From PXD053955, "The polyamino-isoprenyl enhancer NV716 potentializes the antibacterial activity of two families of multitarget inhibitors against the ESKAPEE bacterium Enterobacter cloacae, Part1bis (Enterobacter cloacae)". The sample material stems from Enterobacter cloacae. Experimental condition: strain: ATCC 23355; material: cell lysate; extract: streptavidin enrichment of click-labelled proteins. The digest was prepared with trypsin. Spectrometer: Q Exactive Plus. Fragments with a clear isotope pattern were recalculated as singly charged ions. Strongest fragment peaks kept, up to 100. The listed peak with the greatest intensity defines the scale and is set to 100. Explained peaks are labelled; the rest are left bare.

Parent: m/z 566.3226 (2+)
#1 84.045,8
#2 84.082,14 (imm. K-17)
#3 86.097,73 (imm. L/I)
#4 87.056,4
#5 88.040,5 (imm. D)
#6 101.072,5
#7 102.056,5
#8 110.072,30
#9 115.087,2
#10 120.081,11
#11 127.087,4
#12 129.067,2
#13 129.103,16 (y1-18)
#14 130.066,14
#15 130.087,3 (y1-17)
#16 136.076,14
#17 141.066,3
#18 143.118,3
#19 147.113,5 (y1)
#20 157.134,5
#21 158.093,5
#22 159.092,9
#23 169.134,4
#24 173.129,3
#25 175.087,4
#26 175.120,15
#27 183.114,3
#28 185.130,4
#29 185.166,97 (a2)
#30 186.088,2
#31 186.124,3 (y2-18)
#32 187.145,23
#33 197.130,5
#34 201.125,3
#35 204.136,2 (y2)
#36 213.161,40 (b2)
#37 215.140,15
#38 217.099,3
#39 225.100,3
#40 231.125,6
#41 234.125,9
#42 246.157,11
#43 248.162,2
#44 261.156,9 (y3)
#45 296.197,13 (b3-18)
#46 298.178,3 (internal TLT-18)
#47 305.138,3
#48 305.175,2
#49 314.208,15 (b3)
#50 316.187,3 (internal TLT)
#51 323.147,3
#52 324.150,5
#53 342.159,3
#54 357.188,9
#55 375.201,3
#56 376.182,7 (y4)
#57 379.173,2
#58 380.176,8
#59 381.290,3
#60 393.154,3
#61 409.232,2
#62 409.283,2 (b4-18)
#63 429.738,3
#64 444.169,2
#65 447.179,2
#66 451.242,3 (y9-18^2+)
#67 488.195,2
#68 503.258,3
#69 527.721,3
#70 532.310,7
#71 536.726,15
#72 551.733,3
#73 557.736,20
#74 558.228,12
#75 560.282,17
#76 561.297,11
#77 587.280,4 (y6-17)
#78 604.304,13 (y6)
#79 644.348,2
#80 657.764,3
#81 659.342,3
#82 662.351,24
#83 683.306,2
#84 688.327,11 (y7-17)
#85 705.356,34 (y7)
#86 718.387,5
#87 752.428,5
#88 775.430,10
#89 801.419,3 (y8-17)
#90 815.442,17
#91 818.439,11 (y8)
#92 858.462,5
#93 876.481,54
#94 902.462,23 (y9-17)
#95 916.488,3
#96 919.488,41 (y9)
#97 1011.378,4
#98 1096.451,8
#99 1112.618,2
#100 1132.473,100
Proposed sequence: VITLTGK(carb)DGGK
ID confidence: 90%
Calculated mass: 1130.6295 Da | Intensity explained: 42% | Bonds covered: 8 of 10 | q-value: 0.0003 | Measured neutral mass: 1130.631 Da | Stretches of unproven order: V1-I2, G6-K7